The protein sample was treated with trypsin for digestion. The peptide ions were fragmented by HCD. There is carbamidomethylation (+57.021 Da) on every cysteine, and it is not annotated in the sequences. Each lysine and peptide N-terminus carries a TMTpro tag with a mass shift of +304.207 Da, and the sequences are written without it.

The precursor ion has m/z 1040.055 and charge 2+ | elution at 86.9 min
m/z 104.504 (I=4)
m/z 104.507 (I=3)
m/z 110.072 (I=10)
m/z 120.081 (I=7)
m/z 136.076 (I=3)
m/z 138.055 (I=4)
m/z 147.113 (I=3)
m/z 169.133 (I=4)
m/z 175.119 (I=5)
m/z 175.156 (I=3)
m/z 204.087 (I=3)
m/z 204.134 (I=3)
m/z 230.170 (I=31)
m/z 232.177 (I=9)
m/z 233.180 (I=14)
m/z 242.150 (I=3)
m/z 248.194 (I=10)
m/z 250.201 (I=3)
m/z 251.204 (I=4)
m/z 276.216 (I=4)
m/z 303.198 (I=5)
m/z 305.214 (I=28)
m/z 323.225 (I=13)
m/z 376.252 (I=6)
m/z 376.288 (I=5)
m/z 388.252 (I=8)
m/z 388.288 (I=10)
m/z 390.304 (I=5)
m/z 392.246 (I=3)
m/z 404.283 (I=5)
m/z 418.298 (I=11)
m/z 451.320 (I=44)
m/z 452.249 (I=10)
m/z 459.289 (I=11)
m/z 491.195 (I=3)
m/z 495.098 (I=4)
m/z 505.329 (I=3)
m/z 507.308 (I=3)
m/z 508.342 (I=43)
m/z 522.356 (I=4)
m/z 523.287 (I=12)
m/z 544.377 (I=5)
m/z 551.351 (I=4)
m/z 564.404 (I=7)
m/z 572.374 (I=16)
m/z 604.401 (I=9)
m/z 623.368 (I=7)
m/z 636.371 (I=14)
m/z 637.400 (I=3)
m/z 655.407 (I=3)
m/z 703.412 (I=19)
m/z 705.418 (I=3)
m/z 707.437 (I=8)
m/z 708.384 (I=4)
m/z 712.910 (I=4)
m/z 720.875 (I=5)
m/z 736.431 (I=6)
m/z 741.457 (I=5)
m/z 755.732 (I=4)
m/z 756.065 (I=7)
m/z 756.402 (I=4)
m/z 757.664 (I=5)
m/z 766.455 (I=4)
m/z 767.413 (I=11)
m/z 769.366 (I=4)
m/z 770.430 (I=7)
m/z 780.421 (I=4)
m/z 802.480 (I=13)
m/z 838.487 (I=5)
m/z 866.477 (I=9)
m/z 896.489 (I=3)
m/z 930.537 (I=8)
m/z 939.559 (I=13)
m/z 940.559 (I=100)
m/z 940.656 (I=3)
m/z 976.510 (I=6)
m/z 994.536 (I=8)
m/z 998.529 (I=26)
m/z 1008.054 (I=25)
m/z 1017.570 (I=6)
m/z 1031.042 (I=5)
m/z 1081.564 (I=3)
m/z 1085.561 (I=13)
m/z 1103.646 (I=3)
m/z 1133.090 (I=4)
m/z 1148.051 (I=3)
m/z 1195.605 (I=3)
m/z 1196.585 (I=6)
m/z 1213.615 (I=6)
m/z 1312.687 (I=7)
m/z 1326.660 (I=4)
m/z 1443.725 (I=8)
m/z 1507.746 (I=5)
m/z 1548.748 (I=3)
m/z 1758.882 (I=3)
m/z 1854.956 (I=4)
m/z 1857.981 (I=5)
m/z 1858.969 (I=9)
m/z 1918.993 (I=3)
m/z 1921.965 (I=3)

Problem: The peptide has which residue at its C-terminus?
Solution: Lysine, written K.

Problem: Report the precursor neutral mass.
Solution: A neutral mass of 2078.095 Da follows from (m/z − 1.00728) × 2.

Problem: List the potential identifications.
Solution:
  M[Oxidation]AIMVQSPMFDGK (prob. 99%)

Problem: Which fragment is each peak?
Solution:
Imm-F: 120.08
cleaved tag: 305.21
y1: 451.32
b1: 452.25
b2-CH4SO: 459.29
internal PMFD: 491.20
y2: 508.34
b2: 523.29
b3-CH4SO: 572.37
y3: 623.37
b3: 636.37
b4-CH4SO: 703.41
b4: 767.41
y4: 770.43
b5-CH4SO: 802.48
a5: 838.49
b5: 866.48
b6-CH4SO: 930.54
b6: 994.54
y6: 998.53
prec-CH4SO 2+: 1008.05
b7-CH4SO: 1017.57
prec-H2O 2+: 1031.04
b7: 1081.56
y7: 1085.56
y8-H2O: 1195.61
y8-NH3: 1196.59
y8: 1213.62
y9: 1312.69
y10: 1443.73

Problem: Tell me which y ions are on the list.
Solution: y1, y2, y3, y4, y6, y7, y8, y9 and y10.

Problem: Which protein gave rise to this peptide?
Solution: Poly [ADP-ribose] polymerase 1 (PARP1, P09874, Homo sapiens), residues 35 to 47.

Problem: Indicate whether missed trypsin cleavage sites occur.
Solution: None.

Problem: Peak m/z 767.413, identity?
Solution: m/z 767.413 is b4: the first 4 residues (MAIM), charge 1+.